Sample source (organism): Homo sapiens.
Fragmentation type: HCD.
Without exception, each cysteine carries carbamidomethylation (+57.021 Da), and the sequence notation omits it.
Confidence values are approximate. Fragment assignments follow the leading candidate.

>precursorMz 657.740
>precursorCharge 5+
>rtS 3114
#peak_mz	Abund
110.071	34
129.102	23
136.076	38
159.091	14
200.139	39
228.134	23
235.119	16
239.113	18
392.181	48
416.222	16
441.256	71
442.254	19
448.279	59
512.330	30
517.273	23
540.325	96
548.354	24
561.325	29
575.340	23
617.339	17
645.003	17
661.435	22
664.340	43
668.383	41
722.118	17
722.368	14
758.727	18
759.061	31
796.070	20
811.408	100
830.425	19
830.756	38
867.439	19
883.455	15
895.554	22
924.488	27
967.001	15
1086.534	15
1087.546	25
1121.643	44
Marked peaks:
- y4, 548.354
- y5 +I, 661.435
- y7 +PH, 895.554
- y7^2, 448.279
- y9 +PE, 1121.643
- y9^2, 561.325
- y18^3, 758.727
- y20^3 +SQ, 830.425
- b4, 441.256
- b5 +V, 540.325
- b6 +Q, 668.383
- y10-NH3^2, 617.339
- a5, 512.330
- int(NL-CO), 200.139
- int(NL), 228.134
- int(PH), 235.119
- immonium H, 110.071
- immonium Y, 136.076
- immonium W, 159.091
- y18^3 13C, 759.061
- y20^3 13C, 830.756
Top hit: RNLGVQQSQGWVHYMIHEPEPHILLFR
Confidence: 90%
Other candidates: none in contention
Formula: C150H226N44O38S
Monoisotopic mass: 3283.6825 Da
Share of listed intensity explained: 59%
Bonds covered: 9 of 26
Taxon: Homo sapiens
Order not shown by the fragments: R1-G4, S8-Q9, G10-E18, P19-E20, P21-H22, L24-R27